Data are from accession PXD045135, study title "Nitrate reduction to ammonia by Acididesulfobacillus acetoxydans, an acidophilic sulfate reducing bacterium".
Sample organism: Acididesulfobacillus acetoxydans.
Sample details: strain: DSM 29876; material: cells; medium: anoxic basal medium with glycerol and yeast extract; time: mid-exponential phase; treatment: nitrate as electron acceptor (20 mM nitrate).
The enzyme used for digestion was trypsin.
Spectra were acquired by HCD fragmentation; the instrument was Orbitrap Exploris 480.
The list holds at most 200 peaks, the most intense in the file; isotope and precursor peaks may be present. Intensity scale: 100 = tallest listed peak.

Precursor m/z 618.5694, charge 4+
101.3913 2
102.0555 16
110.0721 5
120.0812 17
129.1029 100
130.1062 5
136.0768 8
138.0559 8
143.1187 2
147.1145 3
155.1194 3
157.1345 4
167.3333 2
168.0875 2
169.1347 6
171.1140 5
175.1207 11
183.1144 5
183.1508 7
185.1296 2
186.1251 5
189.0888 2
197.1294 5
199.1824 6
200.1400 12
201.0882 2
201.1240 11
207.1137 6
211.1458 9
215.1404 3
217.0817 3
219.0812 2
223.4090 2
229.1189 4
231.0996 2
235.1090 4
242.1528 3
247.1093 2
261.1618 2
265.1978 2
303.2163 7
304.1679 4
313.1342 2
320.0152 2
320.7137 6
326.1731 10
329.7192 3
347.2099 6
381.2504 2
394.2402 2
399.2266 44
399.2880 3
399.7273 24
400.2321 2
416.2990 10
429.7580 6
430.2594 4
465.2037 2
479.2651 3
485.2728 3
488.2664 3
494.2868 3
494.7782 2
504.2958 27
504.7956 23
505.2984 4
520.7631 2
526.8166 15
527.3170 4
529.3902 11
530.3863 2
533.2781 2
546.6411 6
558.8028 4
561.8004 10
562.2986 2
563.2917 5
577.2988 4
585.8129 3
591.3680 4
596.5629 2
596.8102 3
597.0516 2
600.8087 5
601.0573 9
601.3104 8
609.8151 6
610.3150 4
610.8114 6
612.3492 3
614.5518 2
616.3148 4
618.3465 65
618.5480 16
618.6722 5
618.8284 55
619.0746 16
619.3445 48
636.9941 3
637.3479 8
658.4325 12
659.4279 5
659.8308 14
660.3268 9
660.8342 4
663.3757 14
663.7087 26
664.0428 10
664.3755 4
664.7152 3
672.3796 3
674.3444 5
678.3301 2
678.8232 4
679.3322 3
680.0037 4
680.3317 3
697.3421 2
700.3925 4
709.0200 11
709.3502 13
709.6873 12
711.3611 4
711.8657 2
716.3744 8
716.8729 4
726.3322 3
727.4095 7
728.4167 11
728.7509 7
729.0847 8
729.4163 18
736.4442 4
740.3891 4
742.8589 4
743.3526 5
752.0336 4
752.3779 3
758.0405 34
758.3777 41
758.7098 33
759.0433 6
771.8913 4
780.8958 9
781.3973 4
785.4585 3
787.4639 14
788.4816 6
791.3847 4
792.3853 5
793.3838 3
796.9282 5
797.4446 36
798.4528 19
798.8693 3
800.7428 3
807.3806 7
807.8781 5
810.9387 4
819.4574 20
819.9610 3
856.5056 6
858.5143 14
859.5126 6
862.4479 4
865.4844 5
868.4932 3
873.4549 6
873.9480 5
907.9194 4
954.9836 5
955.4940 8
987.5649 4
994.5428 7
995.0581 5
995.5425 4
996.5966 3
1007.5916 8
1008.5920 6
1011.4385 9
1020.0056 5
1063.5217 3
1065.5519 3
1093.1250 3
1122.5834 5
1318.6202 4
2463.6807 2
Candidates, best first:
  AKFSEYGKEISDEEAEELLKR - almost certain
Mods: none | Bonds covered: 19 of 20 | Protein match: 2-isopropylmalate synthase 2 (DEACI_2848, A0A8S0VXX2) | Residues: 361-381 | Taxon: Acididesulfobacillus acetoxydans | Measured neutral mass: 2470.248 Da | Order not fixed by the main ion series: G7-K8
Ions assigned: 175.1207 = y1 +R; 303.2163 = y2 +K; 416.2990 = y3 +L; 529.3902 = y4 +L; 265.1978 = y4^2+; 658.4325 = y5 +E; 329.7192 = y5^2+; 787.4639 = y6 +E; 394.2402 = y6^2+; 858.5143 = y7 +A; 429.7580 = y7^2+; 987.5649 = y8 +E; 494.2868 = y8^2+; 558.8028 = y9^2+ +E; 616.3148 = y10^2+ +D; 659.8308 = y11^2+ +S; 716.3744 = y12^2+ +I; 780.8958 = y13^2+ +E; 873.4549 = y15^2+ +GK; 954.9836 = y16^2+ +Y; 636.9941 = y16^3+; 680.0037 = y17^3+ +E; 709.0200 = y18^3+ +S; 758.0405 = y19^3+ +F; 800.7428 = y20^3+ +K; 600.8087 = y20^4+; 200.1400 = b2 +AK; 347.2099 = b3 +F; 563.2917 = b5 +SE; 520.7631 = b9^2+; 577.2988 = b10^2+ +I; 678.3301 = b12^2+ +SD; 742.8589 = b13^2+ +E; 807.3806 = b14^2+ +E; 320.7137 = y5-H2O^2+; 485.2728 = y8-H2O^2+; 771.8913 = y13-H2O^2+; 183.1144 = b2-NH3; 798.8693 = b14-NH3^2+; 102.0555 = imm(E); 120.0812 = imm(F); 136.0768 = imm(Y); 430.2594 = y7^2+ isotope; 601.0573 = y20^4+ isotope; 601.3104 = y20^4+ 2nd isotope; 660.3268 = y11^2+ isotope; 660.8342 = y11^2+ 2nd isotope; 680.3317 = y17^3+ isotope; 709.3502 = y18^3+ isotope; 709.6873 = y18^3+ 2nd isotope; 716.8729 = y12^2+ isotope; 758.3777 = y19^3+ isotope; 758.7098 = y19^3+ 2nd isotope; 759.0433 = y19^3+ 3rd isotope; 781.3973 = y13^2+ isotope; 807.8781 = b14^2+ isotope; 859.5126 = y7 isotope